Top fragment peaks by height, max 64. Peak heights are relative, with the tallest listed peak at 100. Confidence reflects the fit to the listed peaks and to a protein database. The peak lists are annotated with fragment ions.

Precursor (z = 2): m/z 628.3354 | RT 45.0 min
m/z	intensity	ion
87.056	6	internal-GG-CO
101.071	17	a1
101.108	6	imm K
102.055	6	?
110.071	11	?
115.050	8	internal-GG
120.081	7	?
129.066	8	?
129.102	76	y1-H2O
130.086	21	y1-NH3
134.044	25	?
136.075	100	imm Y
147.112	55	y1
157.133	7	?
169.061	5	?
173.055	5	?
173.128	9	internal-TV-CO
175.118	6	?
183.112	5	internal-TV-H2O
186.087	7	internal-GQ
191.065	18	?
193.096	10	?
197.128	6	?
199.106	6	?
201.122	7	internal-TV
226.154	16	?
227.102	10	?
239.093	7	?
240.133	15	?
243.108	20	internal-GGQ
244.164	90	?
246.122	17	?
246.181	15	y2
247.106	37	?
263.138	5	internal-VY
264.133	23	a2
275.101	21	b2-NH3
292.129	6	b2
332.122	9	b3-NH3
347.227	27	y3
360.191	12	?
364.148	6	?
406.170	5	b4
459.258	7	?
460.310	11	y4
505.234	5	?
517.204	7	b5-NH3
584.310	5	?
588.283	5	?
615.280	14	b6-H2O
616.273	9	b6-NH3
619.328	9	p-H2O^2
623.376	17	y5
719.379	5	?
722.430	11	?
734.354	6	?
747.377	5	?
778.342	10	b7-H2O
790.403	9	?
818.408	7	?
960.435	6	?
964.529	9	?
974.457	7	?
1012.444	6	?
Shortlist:
* QYGGQVYITVK, confident, 99%
Chemical formula: C58H90N14O17 | Monoisotopic mass: 1254.6608 Da | Mass error: -3.7 ppm | Cleavages seen: 7 of 10 | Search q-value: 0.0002 | Organism: Nitrospira moscoviensis | Stretches of unproven order: Q1-Y2, Q5-V6

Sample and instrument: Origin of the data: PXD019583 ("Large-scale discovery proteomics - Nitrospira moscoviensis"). Sample organism: Nitrospira moscoviensis. Experimental condition: run type: fraction series; strain: M-1; genome: NZ_CP011801.1; material: cells; medium: NOB mineral salts medium with nitrite; setting: membrane bioreactor, steady state; extract: soluble protein fraction, high pH reversed-phase fractionated; fraction: high pH fraction 3. The protein sample was treated with trypsin for digestion. The instrument was Q Exactive.